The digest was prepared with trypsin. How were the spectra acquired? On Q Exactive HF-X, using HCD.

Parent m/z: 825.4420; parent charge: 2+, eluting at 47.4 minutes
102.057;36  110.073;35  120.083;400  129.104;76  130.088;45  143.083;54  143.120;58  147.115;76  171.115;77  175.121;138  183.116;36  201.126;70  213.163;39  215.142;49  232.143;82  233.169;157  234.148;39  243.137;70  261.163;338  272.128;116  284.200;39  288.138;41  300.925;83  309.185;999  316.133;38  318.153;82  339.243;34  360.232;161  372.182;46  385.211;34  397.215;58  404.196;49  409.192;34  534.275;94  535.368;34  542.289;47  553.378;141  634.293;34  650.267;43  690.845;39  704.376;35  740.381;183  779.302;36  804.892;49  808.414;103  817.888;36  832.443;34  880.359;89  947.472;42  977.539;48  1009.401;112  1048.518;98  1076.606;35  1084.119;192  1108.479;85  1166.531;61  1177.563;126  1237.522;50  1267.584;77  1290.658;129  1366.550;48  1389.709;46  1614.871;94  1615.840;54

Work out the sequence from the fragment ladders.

Precursor m/z 825.4420 at 2+ works out to 1648.869 Da neutral mass.

y series, read from the C-terminus, starting from water plus a proton (19.018):
y1 147.115: +128.097 = K
y2 234.148: +87.033 = S
y3 397.215: +163.067 = Y
y4 534.275: +137.060 = H
y6 704.376: +170.101 = possibly A + V, or G + L/I (order not shown)
y7 832.443: +128.067 = Q
y8 947.472: +115.029 = D
y9 1048.518: +101.046 = T
y10 1177.563: +129.045 = E
y11 1290.658: +113.095 = L/I
y12 1389.709: +99.051 = V
Interval from the last y ion to the full peptide (MH+): 260.17 = possibly F + L/I (order not shown)

Beginning at a proton (1.007), read the b ions from the N-terminus:
b2 261.163: +260.156 = possibly F + L/I (order not shown)
b3 360.232: +99.069 = V

Together the steps give [260.156 Da]VLETDQ[170.101 Da]HYSK, with each open stretch written as its mass. Any L could be I.

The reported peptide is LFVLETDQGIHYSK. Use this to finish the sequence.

260.156 Da is LF, whose residues add up to 260.152.
170.101 Da is GI, whose residues add up to 170.106.
Peptide mass: 1648.846 Da (calculated).

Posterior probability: 99%
Peaks accounted for: y1 147.115, y2 234.148, y3 397.215, y4 534.275, y6 704.376, y7 832.443, y8 947.472, y9 1048.518, y10 1177.563, y11 1290.658, y12 1389.709, b2 261.163, b3 360.232, y1-H2O 129.104, y1-NH3 130.088, a2 233.169, Imm-E 102.057, Imm-H 110.073, Imm-F 120.083